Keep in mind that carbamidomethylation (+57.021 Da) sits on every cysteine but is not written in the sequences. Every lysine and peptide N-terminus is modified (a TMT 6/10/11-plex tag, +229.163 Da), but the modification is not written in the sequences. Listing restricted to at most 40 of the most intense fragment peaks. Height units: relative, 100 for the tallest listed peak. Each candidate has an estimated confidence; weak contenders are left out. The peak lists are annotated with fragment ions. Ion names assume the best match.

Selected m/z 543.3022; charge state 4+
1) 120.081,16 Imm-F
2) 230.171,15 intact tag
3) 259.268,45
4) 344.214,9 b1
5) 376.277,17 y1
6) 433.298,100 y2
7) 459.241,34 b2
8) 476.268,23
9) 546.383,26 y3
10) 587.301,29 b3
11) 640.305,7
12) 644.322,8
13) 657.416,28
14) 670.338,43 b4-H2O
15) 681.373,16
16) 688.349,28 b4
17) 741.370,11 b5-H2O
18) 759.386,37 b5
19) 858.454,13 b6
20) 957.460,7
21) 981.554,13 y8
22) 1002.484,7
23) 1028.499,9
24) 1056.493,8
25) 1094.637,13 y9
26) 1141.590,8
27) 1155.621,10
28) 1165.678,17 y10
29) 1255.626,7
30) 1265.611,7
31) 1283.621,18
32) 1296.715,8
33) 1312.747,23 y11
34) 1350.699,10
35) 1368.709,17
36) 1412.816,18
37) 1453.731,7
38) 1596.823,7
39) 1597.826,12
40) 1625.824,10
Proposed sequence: NDQTAVFALGGLGEIGK, carrying a sodium ion in place of a proton (+21.982 Da) at an undetermined site
Chance of being right: 90%
Alternative assignments: n/a
From protein: Ribonuclease J1 (rnjA, Q45493) | Residues: 6-22 | Organism: Bacillus subtilis

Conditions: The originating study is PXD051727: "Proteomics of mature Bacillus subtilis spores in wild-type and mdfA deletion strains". Source species: Bacillus subtilis PY79. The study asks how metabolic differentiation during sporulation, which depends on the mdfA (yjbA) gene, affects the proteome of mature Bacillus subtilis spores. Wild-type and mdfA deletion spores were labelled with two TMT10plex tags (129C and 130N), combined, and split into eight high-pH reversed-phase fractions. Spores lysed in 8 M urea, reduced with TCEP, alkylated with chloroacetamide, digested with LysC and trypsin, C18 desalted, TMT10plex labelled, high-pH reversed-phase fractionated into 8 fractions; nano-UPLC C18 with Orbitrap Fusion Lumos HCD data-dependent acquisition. Sample conditions: strain: PY79; material: mature spores; extract: high pH reversed-phase peptide fraction; fraction: 5. Proteins were digested with trypsin.